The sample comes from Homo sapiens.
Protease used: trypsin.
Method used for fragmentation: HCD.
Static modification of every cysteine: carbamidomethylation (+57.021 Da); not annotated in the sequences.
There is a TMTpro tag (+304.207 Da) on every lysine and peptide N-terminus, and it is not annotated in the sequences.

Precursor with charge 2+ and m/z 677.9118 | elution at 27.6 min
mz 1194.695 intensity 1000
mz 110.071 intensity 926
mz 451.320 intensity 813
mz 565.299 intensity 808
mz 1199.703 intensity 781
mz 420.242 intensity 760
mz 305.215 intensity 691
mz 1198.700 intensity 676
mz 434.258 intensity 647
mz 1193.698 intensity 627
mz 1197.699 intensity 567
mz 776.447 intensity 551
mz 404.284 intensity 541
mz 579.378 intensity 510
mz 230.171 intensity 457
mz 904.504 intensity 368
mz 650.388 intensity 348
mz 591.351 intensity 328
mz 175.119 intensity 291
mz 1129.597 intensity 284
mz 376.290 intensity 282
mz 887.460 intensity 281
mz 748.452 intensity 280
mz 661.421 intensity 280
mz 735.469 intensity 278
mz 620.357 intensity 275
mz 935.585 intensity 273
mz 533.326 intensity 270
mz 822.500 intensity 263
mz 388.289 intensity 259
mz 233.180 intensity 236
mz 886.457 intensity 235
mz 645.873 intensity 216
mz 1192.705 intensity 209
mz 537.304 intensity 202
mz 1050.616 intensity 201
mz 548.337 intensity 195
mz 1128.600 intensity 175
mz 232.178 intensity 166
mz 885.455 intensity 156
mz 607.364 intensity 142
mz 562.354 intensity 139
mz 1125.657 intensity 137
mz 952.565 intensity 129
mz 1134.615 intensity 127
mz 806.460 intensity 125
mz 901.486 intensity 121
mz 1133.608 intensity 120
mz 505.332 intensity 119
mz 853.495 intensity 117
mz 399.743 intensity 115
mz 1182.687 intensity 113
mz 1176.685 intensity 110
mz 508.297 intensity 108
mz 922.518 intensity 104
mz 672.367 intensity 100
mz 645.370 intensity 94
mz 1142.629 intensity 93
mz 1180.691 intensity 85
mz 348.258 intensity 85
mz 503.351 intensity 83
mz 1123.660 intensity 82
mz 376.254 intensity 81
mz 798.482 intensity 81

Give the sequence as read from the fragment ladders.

Given a precursor m/z of 677.9118 and a charge of 2+, the neutral mass equals 1353.809 Da.

From the C-terminus, the y series, with water plus one proton (19.018) as its origin:
y1 451.320: +432.302 = K(+304.21)
y2 579.378: +128.058 = Q
y? 735.469: +156.091 = perhaps R, or G + V (order unknown)
y? 822.500: +87.031 = S
y? 935.585: +113.085 = L/I
Between the last y ion and the whole peptide (MH+): 419.23 = D with the terminal +304.21

b ions read from the N-terminal end; the starting point is a proton (1.007):
b1 420.242: +419.235 = D with the terminal +304.21
b2 533.326: +113.084 = L/I
b3 620.357: +87.031 = S
b? 776.447: +156.090 = perhaps R, or G + V (order unknown)
b? 904.504: +128.057 = Q
Mass difference, last b ion to MH+ minus H2O: 432.30 = K(+304.21)

Sequence with mass gaps: DLS(156.090 Da)QK. L = Leu or Ile.

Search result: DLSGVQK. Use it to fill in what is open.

156.090 = GV (calculated 156.090)
The peptide's calculated mass is 1353.811 Da.

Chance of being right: 0.95
Ions assigned:
- y1+, 451.32
- y2+, 579.38
- y4+, 735.47
- y5+, 822.50
- y6+, 935.59
- b1+, 420.24
- b2+, 533.33
- b3+, 620.36
- b5+, 776.45
- b6+, 904.50
- y2-NH3+, 562.35
- y3-NH3+, 661.42
- a2+, 505.33
- a5+, 748.45
- cleaved tag, 305.22